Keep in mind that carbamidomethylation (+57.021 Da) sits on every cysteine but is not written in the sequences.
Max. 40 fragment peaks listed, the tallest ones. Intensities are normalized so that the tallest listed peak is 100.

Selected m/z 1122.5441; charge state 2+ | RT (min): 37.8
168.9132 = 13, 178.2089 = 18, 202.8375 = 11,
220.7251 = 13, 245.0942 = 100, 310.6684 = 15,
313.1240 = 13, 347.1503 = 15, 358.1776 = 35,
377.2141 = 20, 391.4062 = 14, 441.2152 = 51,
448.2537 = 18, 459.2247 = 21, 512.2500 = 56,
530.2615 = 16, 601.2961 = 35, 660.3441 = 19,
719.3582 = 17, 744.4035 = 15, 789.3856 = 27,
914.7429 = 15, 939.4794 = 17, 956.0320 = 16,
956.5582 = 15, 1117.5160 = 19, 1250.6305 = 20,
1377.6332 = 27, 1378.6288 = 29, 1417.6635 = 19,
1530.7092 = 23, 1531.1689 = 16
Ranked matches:
  [Acetyl]-AMITAALNGELDNVEYVNHK [0.40]
  another sequence or form [0.60]
Peak assignments:
b(2)	245.0942
b(3)	358.1776
b(4)-H2O	441.2152
b(4)	459.2247
b(5)-H2O	512.2500
b(5)	530.2615
b(6)	601.2961
y(5)	660.3441
y(6)	789.3856
y(9)	1117.5160
y(13)	1530.7092

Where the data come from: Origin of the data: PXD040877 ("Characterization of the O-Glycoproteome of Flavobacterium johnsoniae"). Taxon: Flavobacterium johnsoniae UW101. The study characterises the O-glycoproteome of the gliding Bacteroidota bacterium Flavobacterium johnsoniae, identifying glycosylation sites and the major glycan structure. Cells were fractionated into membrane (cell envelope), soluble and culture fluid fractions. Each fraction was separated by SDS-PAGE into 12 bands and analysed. Experimental condition: strain: UW101; material: soluble fraction; extract: SDS-PAGE gel bands, trypsin digest. Digestion enzyme: trypsin. Instrument of acquisition: Orbitrap Fusion Lumos.